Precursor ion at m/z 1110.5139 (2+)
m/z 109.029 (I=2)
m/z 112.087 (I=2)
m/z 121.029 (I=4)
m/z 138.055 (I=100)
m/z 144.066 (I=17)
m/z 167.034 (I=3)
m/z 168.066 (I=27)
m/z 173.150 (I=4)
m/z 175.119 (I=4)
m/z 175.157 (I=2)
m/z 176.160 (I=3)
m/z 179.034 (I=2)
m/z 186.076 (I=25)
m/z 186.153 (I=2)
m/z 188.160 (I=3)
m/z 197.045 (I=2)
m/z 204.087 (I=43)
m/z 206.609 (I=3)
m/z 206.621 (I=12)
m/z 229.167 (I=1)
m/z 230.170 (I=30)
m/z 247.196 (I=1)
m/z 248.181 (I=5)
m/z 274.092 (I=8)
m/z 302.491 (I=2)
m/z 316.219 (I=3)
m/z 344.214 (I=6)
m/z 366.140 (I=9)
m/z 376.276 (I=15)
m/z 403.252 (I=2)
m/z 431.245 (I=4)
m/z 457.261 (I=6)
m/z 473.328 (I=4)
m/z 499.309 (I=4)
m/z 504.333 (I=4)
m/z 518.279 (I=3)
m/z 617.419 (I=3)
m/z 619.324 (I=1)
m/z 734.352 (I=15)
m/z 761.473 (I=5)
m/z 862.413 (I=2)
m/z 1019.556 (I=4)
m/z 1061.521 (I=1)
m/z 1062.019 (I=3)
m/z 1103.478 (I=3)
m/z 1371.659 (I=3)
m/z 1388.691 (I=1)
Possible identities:
* [TMT6plex]-NSSTDQGS[Phospho]DEEGSLQK[TMT6plex], fairly high
Formula: C80[13C]8H145N22[15N]2O40P
Theoretical neutral mass: 2218.9997 Da
Share of listed intensity explained: 25%
Bond coverage: 11 of 15
Protein: General transcription factor 3C polypeptide 1 (GTF3C1, Q12789)
Position in protein: 1061-1076
Stretches of unproven order: G7-D9, G12-S13
Fragment ions: 376.276 [y(1)]; 504.333 [y(2)]; 617.419 [y(3)]; 761.473 [y(5)]; 1019.556 [y(7)]; 344.214 [b(1)]; 431.245 [b(2)]; 518.279 [b(3)]; 619.324 [b(4)]; 734.352 [b(5)]; 862.413 [b(6)]; 1388.691 [y(11)-H3PO4]; 1103.478 [b(9)-H3PO4]; 316.219 [a(1)]; 403.252 [a(2)]; 1061.521 [prec-H3PO4++]; 230.170 [intact tag]

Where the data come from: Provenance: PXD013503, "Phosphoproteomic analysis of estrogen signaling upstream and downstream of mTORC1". Species: Homo sapiens. Recorded for this sample: strain: MCF-7; material: cells; mixed conditions: estrogen; estrogen plus rapamycin. Note that the instrument was Q Exactive.